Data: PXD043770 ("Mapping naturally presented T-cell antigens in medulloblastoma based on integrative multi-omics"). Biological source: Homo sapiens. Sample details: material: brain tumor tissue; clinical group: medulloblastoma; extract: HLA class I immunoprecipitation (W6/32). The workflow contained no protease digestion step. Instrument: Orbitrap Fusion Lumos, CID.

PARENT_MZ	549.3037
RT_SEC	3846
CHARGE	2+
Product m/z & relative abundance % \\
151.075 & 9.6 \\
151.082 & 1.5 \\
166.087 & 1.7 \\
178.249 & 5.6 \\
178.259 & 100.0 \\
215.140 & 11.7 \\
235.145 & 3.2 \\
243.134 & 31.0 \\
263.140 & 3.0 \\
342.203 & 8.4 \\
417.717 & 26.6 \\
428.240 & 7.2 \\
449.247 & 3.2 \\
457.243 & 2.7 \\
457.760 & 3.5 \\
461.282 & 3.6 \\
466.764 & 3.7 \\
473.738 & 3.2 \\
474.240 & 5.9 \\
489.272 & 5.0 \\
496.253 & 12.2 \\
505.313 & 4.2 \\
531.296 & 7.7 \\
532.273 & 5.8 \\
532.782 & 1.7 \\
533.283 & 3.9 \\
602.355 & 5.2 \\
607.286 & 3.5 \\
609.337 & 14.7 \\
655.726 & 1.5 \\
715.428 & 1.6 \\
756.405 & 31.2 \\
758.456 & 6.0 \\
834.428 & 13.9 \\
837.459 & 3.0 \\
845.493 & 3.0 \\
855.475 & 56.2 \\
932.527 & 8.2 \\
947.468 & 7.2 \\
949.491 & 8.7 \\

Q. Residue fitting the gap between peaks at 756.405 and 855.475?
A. Between the peaks lies a gap of 99.070, matching valine (V), for which the residue mass is 99.068.

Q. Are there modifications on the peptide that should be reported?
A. No, none to report.

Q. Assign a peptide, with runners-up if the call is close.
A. IEVFIRSSF (0.99)

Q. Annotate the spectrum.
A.
ion	m/z
y1	166.087
y4	496.253
y5	609.337
y6	756.405
y7	855.475
y7²⁺	428.240
b2	243.134
b3	342.203
b4	489.272
b5	602.355
b6	758.456
b7	845.493
b8	932.527
b8²⁺	466.764
y7-H2O	837.459
b8-H2O²⁺	457.760
a2	215.140

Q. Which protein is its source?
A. Guanylate-binding protein 1 (GBP1, P32455), residues 365 to 373.

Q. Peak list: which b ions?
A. b2, b3, b4, b5, b6, b7 and b8.

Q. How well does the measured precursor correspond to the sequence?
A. m/z (calc) = 549.3031; error = +1.0 ppm.